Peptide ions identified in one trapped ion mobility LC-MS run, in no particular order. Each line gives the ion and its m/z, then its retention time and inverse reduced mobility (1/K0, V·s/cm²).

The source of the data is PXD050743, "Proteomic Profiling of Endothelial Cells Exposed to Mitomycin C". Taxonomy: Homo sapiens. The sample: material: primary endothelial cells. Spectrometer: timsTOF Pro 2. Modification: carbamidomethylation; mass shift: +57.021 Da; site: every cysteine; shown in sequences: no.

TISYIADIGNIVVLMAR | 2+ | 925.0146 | 63.2 min | 1.238
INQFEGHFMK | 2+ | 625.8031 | 18.7 min | 0.954
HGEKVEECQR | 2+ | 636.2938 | 2.6 min | 0.926
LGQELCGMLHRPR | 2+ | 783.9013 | 21.8 min | 1.075
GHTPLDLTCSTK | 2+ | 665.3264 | 16.4 min | 0.976
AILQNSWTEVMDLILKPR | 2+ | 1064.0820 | 62.6 min | 1.308
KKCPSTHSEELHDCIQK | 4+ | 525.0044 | 7.0 min | 0.858
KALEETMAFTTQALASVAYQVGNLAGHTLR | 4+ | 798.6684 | 63.3 min | 1.053
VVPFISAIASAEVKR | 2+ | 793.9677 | 48.9 min | 1.133
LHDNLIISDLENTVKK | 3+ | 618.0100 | 38.8 min | 0.910
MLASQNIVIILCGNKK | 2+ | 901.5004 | 44.3 min | 1.214
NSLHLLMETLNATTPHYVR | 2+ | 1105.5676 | 48.7 min | 1.349
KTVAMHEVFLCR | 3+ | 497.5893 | 18.9 min | 0.821
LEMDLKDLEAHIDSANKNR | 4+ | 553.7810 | 37.3 min | 0.828
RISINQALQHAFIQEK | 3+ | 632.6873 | 33.3 min | 0.920
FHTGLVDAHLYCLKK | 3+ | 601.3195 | 25.1 min | 0.885
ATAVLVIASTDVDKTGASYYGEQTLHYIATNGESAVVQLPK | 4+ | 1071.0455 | 57.9 min | 1.274
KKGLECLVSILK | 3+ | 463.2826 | 34.9 min | 0.805
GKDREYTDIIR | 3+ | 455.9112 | 13.1 min | 0.788
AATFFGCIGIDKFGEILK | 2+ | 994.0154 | 58.4 min | 1.253
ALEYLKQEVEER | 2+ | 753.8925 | 21.7 min | 1.059
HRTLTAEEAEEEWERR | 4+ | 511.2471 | 16.3 min | 0.829
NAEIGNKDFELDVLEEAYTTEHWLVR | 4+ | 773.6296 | 60.3 min | 1.014
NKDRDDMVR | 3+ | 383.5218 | 5.7 min | 0.727
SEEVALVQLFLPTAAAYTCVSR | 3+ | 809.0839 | 62.2 min | 1.086
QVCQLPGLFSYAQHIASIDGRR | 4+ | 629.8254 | 52.1 min | 0.877
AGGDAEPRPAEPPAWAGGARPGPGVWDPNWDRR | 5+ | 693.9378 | 35.6 min | 0.999
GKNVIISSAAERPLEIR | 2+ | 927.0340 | 25.1 min | 1.197
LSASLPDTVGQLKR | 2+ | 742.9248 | 27.4 min | 1.073
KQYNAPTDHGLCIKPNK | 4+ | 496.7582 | 11.4 min | 0.815
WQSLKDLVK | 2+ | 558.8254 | 28.3 min | 0.917
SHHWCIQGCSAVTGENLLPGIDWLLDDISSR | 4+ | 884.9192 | 61.9 min | 1.072
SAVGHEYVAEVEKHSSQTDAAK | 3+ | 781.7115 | 13.4 min | 0.971
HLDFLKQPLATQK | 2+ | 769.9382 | 25.5 min | 1.084
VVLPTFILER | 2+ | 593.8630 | 54.5 min | 0.929
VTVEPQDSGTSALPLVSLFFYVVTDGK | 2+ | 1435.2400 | 64.5 min | 1.477
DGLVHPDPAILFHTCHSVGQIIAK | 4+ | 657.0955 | 46.8 min | 0.943
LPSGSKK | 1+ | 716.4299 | 6.6 min | 1.075
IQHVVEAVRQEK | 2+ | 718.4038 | 8.7 min | 1.031
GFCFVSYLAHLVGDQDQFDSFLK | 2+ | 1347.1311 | 63.2 min | 1.443
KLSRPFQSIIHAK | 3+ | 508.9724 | 16.1 min | 0.845
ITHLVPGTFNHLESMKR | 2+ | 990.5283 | 24.0 min | 1.255
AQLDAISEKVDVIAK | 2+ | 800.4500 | 32.5 min | 1.101
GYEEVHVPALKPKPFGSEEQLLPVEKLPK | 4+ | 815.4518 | 42.2 min | 1.112
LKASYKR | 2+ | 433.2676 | 5.7 min | 0.808
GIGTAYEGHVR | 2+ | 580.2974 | 10.6 min | 0.925
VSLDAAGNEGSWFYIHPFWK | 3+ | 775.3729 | 58.2 min | 1.012
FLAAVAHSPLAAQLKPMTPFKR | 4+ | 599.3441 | 41.7 min | 0.888
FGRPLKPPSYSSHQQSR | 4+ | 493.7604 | 10.8 min | 0.861
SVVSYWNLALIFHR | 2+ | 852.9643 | 59.6 min | 1.128
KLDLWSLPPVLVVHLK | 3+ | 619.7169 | 59.4 min | 0.957
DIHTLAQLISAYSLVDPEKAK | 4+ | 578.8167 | 60.1 min | 0.888
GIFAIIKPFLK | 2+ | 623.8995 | 56.9 min | 0.990
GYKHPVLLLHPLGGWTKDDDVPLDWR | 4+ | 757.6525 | 48.4 min | 0.989
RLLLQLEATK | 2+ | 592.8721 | 27.7 min | 0.940
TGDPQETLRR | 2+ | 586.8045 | 8.0 min | 0.897
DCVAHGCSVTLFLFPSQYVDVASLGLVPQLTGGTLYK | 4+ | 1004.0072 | 63.6 min | 1.223
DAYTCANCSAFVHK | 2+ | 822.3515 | 15.3 min | 1.090
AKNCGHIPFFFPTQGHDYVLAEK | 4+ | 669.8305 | 40.5 min | 0.973
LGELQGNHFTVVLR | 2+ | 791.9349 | 34.4 min | 1.084
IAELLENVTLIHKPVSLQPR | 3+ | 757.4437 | 46.3 min | 0.976
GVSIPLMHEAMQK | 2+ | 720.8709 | 32.4 min | 1.047
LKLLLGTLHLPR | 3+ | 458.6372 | 44.2 min | 0.807
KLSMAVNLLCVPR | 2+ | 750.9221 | 42.6 min | 1.047
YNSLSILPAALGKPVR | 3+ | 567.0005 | 44.1 min | 0.778
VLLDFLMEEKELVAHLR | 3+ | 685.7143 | 59.7 min | 0.951
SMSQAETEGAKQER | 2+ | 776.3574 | 6.5 min | 1.054